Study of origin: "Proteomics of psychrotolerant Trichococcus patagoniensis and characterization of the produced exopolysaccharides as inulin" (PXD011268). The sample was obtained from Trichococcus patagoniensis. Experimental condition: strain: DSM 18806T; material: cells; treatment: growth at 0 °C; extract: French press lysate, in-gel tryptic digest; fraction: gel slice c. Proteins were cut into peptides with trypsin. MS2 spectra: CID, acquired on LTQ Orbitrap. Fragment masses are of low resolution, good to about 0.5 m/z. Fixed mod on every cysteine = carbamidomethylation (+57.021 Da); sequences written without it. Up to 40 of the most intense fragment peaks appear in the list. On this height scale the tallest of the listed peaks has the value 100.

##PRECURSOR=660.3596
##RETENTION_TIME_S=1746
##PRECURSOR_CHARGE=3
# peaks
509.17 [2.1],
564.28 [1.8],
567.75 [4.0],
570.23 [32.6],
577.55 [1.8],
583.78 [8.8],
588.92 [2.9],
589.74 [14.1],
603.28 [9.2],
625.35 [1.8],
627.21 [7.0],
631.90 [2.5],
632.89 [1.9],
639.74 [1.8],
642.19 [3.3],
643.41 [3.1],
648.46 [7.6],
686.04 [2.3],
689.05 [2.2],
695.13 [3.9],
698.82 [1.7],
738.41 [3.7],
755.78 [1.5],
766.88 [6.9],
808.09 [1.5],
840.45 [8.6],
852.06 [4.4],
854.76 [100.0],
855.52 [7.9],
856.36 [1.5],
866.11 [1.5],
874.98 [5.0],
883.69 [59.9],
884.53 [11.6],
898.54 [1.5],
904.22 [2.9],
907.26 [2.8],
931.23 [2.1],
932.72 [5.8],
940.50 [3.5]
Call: VLSM[Oxidation]GPEDVKAFEALKTK (confidence 0.99)
Chemical formula: C88H147N21O28S | Explained intensity: 30% | Bonds covered: 5 of 17 | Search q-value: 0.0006 | Source protein: PTS system mannose-specific EIIAB component (C8U37_10881, A0A2T5IL11) | Location: 280-297 | Neutral mass: 1978.057 Da
Peak assignments: 738.41 (y13²⁺), 766.88 (y14²⁺), 840.45 (y15²⁺), 883.69 (y16²⁺), 589.74 (y16³⁺), 940.50 (y17²⁺), 583.78 (y16-H2O³⁺)